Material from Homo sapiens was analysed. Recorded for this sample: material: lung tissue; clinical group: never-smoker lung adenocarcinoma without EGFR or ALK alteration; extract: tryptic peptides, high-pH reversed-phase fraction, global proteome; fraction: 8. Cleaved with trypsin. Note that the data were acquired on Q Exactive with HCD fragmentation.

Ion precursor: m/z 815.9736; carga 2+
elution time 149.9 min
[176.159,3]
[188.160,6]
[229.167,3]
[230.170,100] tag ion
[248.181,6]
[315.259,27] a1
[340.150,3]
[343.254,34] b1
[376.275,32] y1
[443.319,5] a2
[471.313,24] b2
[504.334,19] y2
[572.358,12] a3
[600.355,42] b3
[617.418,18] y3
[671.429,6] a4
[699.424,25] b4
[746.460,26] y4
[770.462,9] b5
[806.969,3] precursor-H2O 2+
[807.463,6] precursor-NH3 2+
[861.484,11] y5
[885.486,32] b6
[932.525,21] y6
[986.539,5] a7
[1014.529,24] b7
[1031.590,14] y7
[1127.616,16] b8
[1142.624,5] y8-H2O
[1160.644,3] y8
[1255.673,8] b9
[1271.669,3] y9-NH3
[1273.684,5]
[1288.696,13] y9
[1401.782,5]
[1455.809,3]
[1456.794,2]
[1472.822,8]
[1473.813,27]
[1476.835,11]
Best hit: (+229.16)-IQEVADELQK(+229.16) (confidence 99%)
Modified residues: a TMT 6/10/11-plex tag on the N-terminus and a TMT 6/10/11-plex tag on K10; Theoretical neutral mass: 1629.9343 Da; Precursor error: -1.0 ppm; Intensity explained: 87%; Backbone bonds with an ion: 9 of 9; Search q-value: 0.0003; Source protein: ADP-ribosylation factor 4 (ARF4, P18085); Observed mass: 1629.933 Da; Order taken from the database: none